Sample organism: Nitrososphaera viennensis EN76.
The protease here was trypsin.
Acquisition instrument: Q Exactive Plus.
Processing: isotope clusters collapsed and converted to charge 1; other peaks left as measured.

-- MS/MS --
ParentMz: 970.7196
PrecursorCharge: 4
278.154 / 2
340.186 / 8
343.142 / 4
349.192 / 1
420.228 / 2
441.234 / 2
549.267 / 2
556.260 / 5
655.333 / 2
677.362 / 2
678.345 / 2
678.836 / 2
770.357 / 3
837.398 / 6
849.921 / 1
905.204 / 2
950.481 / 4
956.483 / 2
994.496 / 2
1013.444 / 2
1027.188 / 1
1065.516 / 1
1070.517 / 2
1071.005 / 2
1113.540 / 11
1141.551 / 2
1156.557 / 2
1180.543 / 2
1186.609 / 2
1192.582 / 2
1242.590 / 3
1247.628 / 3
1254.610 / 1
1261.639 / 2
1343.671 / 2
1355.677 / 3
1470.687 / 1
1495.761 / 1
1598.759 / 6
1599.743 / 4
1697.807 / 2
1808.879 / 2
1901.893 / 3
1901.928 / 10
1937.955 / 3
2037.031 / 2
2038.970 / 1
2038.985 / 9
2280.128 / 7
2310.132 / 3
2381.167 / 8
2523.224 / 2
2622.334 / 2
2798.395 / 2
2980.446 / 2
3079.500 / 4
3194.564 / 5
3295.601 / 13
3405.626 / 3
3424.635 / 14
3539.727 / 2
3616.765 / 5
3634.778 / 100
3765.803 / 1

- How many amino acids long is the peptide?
  Number of residues: 35.

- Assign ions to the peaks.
  y2 +MK: 278.154
y3 +A: 349.192
y4 +A: 420.228
y5 +E: 549.267
y6 +K: 677.362
y7 +C[+57.0215]: 837.398
y8 +L: 950.481
y9 +Y: 1113.540
y10 +E: 1242.590
y11 +L: 1355.677
y11^2: 678.345
y12 +D: 1470.687
y14 +GA: 1598.759
y15 +V: 1697.807
y17 +GF: 1901.928
y18 +H: 2038.970
y19^2 +T: 1070.517
y21 +GI: 2310.132
y22 +A: 2381.167
y23^2 +I: 1247.628
y24 +K: 2622.334
y27 +DQD: 2980.446
y28 +V: 3079.500
y28^3: 1027.188
y29 +D: 3194.564
y29^3: 1065.516
y30 +T: 3295.601
y31 +E: 3424.635
y33 +PL: 3634.778
y34 +M: 3765.803
b3 +NMP: 343.142
b21^2: 1141.551
y33-H2O: 3616.765
y33-H2O^2: 1808.879
b24-NH3^2: 1254.610
int. PLE: 340.186
int. PLET: 441.234
int. PLETD: 556.260
int. PLETDV: 655.333

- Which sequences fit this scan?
  1. NMPLETDVDQDKIAGITHGFVGADLEYLC[+57.0215]KEAAMK (prob. 99%)

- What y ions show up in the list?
  y2, y3, y4, y5, y6, y7, y8, y9, y10, y11, y12, y14, y15, y17, y18, y19, y21, y22, y23, y24, y27, y28, y29, y30, y31, y33 and y34.